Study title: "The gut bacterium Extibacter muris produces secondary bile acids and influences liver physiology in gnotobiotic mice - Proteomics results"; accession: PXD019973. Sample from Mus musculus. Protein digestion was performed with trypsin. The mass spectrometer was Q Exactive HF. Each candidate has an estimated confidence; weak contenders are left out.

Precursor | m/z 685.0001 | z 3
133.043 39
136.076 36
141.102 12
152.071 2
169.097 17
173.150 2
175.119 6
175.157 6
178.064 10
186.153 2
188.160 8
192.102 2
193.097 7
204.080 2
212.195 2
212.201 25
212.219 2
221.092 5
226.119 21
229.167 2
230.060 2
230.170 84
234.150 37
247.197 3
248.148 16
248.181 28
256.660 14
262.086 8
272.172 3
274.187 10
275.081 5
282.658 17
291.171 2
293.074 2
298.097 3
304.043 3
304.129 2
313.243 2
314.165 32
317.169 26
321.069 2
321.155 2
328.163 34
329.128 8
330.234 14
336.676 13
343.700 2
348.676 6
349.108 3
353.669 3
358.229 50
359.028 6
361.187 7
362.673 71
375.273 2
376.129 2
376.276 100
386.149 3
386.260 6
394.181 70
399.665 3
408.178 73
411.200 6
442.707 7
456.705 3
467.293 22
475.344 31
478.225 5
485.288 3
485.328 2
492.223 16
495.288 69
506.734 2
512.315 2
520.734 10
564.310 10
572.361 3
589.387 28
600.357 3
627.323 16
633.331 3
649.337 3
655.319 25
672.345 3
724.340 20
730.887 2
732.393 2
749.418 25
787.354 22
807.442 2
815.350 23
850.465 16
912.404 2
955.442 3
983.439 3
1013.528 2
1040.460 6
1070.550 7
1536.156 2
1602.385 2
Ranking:
- [TMT6plex]-QHC[Carbamidomethyl]C[Carbamidomethyl]PAGYTC[Carbamidomethyl]NVK[TMT6plex], 99%
Modified residues: a TMT 6/10/11-plex tag on the N-terminus, carbamidomethylation on C3, carbamidomethylation on C4, carbamidomethylation on C10 and a TMT 6/10/11-plex tag on K13
Chemical formula: C80[13C]8H139N23[15N]2O25S3
Theoretical neutral mass: 2051.9745 Da
Mass error: +1.9 ppm
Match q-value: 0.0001
From protein: Progranulin (Grn, P28798)
Protein's organism: Mus musculus
Observed mass: 2051.978 Da
Peak annotations: 133.043 = immonium C(cam), 136.076 = immonium Y, 141.102 = int(PA-CO), 169.097 = int(PA), 193.097 = int(GY-CO), 221.092 = int(GY), 226.119 = int(PAG), 230.170 = intact tag, 248.148 = b2(2+), 262.086 = int(TC[Carbamidomethyl]), 275.081 = int(C[Carbamidomethyl]N), 293.074 = int(C[Carbamidomethyl]C[Carbamidomethyl]-CO), 298.097 = int(HC[Carbamidomethyl]), 321.069 = int(C[Carbamidomethyl]C[Carbamidomethyl]), 328.163 = b3(2+), 329.128 = int(C[Carbamidomethyl]PA), 330.234 = a1, 358.229 = b1, 376.129 = int(TC[Carbamidomethyl]N), 376.276 = y1, 386.149 = int(C[Carbamidomethyl]PAG), 399.665 = b4-NH3(2+), 408.178 = b4(2+), 456.705 = b5(2+), 467.293 = a2, 475.344 = y2, 492.223 = b6(2+), 495.288 = b2, 520.734 = b7(2+), 572.361 = y3-NH3, 589.387 = y3, 627.323 = a3, 655.319 = b3, 732.393 = y4-NH3, 749.418 = y4, 787.354 = a4, 815.350 = b4, 850.465 = y5, 912.404 = b5, 955.442 = a6, 983.439 = b6, 1013.528 = y6, 1040.460 = b7, 1070.550 = y7